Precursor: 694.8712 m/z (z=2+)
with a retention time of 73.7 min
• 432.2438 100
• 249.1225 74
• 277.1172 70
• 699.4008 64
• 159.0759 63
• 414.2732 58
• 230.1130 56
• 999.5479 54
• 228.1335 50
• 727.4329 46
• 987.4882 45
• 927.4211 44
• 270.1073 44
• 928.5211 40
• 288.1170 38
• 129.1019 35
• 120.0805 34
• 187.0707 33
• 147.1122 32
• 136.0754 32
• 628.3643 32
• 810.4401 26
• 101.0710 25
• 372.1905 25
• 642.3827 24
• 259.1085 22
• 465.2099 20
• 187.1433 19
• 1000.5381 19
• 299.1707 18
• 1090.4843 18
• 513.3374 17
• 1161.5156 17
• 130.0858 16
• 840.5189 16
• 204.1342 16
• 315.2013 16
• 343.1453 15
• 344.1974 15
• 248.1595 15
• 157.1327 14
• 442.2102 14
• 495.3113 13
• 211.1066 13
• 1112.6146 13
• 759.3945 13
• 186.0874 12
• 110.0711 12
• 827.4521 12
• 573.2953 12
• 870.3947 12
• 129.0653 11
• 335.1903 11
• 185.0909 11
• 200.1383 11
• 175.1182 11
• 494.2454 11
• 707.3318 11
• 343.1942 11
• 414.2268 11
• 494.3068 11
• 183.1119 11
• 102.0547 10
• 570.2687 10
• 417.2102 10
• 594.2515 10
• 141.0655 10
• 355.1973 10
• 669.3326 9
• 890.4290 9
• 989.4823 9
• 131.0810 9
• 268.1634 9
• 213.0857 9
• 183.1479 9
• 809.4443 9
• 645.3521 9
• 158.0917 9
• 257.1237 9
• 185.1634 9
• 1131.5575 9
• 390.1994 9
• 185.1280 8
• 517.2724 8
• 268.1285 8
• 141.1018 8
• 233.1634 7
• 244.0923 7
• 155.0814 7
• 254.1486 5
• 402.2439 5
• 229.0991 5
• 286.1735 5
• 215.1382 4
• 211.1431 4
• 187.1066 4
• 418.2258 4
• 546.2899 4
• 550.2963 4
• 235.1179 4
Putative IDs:
* EFIATQGPLPSTK (0.99)
Mods: none; Elemental formula: C63H101N15O20; Calculated mass: 1387.7347 Da; Precursor error: -5.0 ppm; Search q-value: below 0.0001; Source protein: PTPRB (MEDL_26437, A0A8S3RUU7); Protein positions: 985-997; Neutral mass: 1387.728 Da; Order taken from the database: E1-F2, P8-L9
Matched peaks:
Q immonium	101.07
a1+	102.05
F immonium	120.08
y1-H2O+	129.10
y1-NH3+	130.09
y1+	147.11
y2+	248.16
a2+	249.12
b2-H2O+	259.11
internal-GPL	268.16
b2+	277.12
internal-IAT	286.17
y3+	335.19
b3-H2O+	372.19
b3+	390.20
y8++	414.23
y4+	432.24
y6+	642.38
y7+	699.40
y8-H2O+	809.44
y8-NH3+	810.44
y8+	827.45
y9+	928.52
y10+	999.55
y11+	1112.61
Likely co-fragmented peptide: INAYGYLEC[Carbamidomethyl]SAK, charge 2, m/z 694.83; its peaks: b2+ 228.13, b3+ 299.17, y4+ 465.21, y5+ 594.25, y6+ 707.33, y7+ 870.39, y8+ 927.42, y9+ 1090.48, y10+ 1161.52

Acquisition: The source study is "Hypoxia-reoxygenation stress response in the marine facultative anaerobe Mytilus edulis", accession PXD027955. Sample origin: Mytilus edulis. Recorded for this sample: material: digestive gland mitochondria; extract: phosphoprotein enrichment; treatment: normoxic control. Digested with trypsin. Analysis was carried out on Q Exactive.